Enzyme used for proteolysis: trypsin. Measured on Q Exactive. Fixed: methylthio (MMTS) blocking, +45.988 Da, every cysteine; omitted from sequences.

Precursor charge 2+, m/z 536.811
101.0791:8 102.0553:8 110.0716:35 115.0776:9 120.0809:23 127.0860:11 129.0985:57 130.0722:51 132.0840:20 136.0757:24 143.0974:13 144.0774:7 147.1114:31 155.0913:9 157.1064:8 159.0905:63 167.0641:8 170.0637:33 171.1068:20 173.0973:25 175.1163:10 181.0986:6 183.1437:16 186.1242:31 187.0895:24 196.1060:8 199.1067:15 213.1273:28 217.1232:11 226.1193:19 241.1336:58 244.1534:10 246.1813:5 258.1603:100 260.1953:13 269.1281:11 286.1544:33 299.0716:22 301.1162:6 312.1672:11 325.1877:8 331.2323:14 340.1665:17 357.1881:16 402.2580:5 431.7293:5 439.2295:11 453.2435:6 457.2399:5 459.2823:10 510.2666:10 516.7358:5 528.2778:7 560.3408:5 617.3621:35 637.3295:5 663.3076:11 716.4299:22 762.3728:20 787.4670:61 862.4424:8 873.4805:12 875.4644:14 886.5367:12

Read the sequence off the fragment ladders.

Charge 2+ and m/z 536.811 put the neutral mass of the precursor at 1071.607 Da.

y ladder as read from the C-terminus, with water plus a proton (19.018) as the base:
y1 147.1114: +128.0936 = K
y2 260.1953: +113.0839 = L/I
y3 331.2323: +71.0370 = A
y? 560.3408: +229.1085 = a gap (could be Q + T, in either order)
y? 617.3621: +57.0213 = G
y? 716.4299: +99.0678 = V
y? 787.4670: +71.0371 = A
y? 886.5367: +99.0697 = V
Taking the last y ion from MH+ leaves 186.08 = W

The b series goes from the N-terminus, and its starting value is a proton (1.007):
b2 286.1544: +285.1471 = a gap (could be E + R, or V + W, in either order)
b3 357.1881: +71.0337 = A

Together the steps give WVAVG[229.1085 Da]ALK, with each open stretch written as its mass. L is written for L/I.

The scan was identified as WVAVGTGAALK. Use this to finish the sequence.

229.1085: TGA, 229.106 by calculation
The peptide's calculated mass is 1071.608 Da.

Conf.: 0.99
Peak labels:
147.1114 y1
260.1953 y2
331.2323 y3
560.3408 y6
617.3621 y7
716.4299 y8
787.4670 y9
886.5367 y10
286.1544 b2
357.1881 b3
258.1603 a2
159.0905 imm W